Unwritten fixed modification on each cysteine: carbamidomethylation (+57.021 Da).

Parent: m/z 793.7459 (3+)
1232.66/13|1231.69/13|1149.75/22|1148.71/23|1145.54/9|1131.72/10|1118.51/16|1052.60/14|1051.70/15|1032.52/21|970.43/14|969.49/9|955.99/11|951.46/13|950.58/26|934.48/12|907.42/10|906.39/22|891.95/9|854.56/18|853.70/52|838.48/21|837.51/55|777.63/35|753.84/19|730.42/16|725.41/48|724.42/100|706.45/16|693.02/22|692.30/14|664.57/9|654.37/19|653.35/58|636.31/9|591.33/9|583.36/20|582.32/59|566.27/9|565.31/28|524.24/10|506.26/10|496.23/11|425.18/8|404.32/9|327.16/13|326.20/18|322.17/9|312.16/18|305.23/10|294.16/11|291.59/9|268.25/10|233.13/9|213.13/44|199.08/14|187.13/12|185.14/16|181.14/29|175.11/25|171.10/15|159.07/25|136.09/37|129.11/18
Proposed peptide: IKDAYDAEPDLPTLLAAPYFR
P(correct): 0.99
PTMs: none
Theoretical neutral mass: 2378.2158 Da
Intensity explained: 50%
Bonds covered: 12 of 20
Organism: Mycolicibacterium smegmatis
Measured neutral mass: 2378.216 Da
Order not shown by the fragments: I1-Y5, D6-E8, P9-D10, P18-Y19
Matched peaks:
1232.66/13 (?)|1231.69/13 (b_11)|1149.75/22 (?)|1148.71/23 (y_10)|1145.54/9 (?)|1131.72/10 (?)|1118.51/16 (b_10)|1052.60/14 (?)|1051.70/15 (y_9)|1032.52/21 (?)|970.43/14 (?)|969.49/9 (?)|955.99/11 (?)|951.46/13 (y_8 M+1)|950.58/26 (y_8)|934.48/12 (?)|907.42/10 (b_8 M+1)|906.39/22 (b_8)|891.95/9 (?)|854.56/18 (?)|853.70/52 (?)|838.48/21 (y_7 M+1)|837.51/55 (y_7)|777.63/35 (?)|753.84/19 (?)|730.42/16 (?)|725.41/48 (y_6 M+1)|724.42/100 (y_6)|706.45/16 (?)|693.02/22 (?)|692.30/14 (?)|664.57/9 (?)|654.37/19 (y_5 M+1)|653.35/58 (y_5)|636.31/9 (y_5-NH3)|591.33/9 (b_5)|583.36/20 (y_4 M+1)|582.32/59 (y_4)|566.27/9 (y_4-NH3 M+1)|565.31/28 (y_4-NH3)|524.24/10 (?)|506.26/10 (?)|496.23/11 (?)|425.18/8 (?)|404.32/9 (?)|327.16/13 (?)|326.20/18 (?)|322.17/9 (y_2)|312.16/18 (?)|305.23/10 (y_2-NH3)|294.16/11 (?)|291.59/9 (?)|268.25/10 (?)|233.13/9 (?)|213.13/44 (?)|199.08/14 (?)|187.13/12 (?)|185.14/16 (?)|181.14/29 (?)|175.11/25 (y_1)|171.10/15 (?)|159.07/25 (?)|136.09/37 (imm(Y))|129.11/18 (?)

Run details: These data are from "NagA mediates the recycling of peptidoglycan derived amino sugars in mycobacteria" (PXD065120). The biological source of the sample is Mycolicibacterium smegmatis. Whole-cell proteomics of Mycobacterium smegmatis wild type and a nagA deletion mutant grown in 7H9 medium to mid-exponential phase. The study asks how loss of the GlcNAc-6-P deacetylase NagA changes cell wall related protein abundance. Experimental condition: material: whole cells; medium: Middlebrook 7H9; time: mid-exponential phase (OD600 0.8); genotype: wild type. The sample was digested using trypsin. The mass spectrometer was Orbitrap Fusion. Fragment m/z values are accurate only to about 0.5.